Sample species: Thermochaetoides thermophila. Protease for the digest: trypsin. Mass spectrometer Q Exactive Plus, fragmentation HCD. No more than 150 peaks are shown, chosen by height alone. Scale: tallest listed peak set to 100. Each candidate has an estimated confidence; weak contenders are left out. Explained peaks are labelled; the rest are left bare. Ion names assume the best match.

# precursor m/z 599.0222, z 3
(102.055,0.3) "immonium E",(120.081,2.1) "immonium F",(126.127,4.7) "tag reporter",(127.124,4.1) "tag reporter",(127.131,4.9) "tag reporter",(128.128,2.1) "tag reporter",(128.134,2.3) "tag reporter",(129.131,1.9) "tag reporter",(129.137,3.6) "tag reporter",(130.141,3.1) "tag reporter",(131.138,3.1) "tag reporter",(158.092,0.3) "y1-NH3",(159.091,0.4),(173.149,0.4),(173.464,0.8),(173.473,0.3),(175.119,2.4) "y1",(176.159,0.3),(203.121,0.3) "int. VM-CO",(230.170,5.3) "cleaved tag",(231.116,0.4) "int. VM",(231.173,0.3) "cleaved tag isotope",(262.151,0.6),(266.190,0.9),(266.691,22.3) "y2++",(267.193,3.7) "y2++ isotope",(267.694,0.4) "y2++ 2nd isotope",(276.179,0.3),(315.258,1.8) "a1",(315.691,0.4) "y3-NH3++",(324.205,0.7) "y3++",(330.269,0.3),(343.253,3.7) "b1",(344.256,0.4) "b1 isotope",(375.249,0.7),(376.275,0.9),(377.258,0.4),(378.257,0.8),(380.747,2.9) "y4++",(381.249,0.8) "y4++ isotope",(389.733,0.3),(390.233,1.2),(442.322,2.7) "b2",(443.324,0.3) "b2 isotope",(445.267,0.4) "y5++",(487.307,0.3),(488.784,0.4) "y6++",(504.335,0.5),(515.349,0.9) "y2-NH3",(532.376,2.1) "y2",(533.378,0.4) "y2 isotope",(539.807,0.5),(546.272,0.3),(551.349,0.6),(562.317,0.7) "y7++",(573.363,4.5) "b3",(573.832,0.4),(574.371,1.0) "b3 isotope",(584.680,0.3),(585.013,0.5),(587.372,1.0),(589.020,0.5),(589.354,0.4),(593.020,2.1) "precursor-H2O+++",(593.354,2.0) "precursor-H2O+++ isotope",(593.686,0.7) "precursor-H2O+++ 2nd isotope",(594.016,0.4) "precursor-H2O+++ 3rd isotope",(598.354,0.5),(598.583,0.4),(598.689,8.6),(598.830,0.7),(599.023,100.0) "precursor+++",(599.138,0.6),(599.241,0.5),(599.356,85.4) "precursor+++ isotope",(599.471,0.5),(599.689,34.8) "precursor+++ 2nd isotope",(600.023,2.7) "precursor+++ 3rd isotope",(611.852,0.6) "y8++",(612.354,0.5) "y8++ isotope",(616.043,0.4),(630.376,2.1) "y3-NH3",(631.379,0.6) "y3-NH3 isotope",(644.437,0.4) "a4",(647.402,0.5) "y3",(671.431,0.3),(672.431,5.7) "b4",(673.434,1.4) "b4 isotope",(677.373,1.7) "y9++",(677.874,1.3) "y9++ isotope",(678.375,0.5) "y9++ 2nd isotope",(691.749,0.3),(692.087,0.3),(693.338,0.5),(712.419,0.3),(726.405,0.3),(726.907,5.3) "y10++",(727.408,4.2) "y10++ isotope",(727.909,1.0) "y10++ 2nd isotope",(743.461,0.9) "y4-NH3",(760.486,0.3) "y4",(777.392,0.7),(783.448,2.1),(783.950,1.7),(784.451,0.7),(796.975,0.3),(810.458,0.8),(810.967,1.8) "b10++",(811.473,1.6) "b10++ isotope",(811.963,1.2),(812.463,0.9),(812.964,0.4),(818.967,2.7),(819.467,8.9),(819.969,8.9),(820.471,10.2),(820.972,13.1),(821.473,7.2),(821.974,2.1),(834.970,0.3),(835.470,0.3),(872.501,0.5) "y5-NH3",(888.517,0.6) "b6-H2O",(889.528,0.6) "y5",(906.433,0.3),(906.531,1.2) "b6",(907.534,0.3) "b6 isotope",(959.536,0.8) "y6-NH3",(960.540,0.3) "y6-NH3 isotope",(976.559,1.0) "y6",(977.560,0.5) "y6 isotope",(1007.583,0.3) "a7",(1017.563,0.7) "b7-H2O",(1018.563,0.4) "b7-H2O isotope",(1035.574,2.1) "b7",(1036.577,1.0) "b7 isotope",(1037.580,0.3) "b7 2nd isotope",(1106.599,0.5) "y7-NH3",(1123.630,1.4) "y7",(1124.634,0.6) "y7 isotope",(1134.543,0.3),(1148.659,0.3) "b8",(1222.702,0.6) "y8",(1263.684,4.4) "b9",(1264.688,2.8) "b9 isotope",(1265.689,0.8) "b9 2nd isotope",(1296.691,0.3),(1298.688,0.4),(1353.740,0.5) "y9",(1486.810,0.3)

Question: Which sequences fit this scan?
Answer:
1) [+229.1629]-IVMVFSEIDK[+229.1629]R, probability 0.99

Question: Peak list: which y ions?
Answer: y1, y2, y3, y4, y5, y6, y7, y8, y9 and y10.

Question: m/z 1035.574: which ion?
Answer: m/z 1035.574: b7, the first 7 residues (IVMVFSE), charge 1+.

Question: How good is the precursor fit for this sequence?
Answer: Theory gives m/z 599.0233; the error is then -1.8 ppm.

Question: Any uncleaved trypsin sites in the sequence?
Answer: Missed cleavages: 1; C-terminal to K10.